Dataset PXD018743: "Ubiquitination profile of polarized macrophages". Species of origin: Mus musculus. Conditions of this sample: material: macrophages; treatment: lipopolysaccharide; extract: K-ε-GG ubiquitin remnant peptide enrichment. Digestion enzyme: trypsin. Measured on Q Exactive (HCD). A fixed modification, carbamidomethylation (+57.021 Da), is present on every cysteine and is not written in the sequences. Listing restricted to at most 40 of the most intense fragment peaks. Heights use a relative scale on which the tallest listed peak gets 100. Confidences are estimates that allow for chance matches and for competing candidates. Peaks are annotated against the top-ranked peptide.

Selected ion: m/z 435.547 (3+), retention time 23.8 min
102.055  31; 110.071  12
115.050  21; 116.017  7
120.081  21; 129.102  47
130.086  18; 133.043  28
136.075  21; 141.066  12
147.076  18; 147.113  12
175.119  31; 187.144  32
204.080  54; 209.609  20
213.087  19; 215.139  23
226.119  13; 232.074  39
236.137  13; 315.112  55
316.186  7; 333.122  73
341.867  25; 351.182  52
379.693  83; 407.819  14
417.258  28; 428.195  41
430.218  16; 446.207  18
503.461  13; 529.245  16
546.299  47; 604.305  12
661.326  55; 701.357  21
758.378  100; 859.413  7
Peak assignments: 175.119: y_1 | 417.258: y_2 | 546.299: y_3 | 661.326: y_4 | 758.378: y_5 | 379.693: y_5^2 | 430.218: y_6^2 | 232.074: b_2 | 333.122: b_3 | 446.207: b_4 | 315.112: b_3-H2O | 428.195: b_4-H2O | 529.245: b_5-H2O | 133.043: a_1 | 204.080: a_2 | 187.144: int TI-CO | 213.087: int PD | 215.139: int TI | 316.186: int TIT | 102.055: imm E
Best candidate: CATITPDEK[+114.0429]R
Confidence: very strong
Not ruled out: none
Modifications: a diglycine remnant of ubiquitin on K9
Elemental formula: C52H89N17O20S
Monoisotopic mass: 1303.6190 Da
Matched intensity: 68%
Bonds covered: 8 of 9
Protein: Isocitrate dehydrogenase [NADP] cytoplasmic (Idh1, O88844)
Neutral mass: 1303.619 Da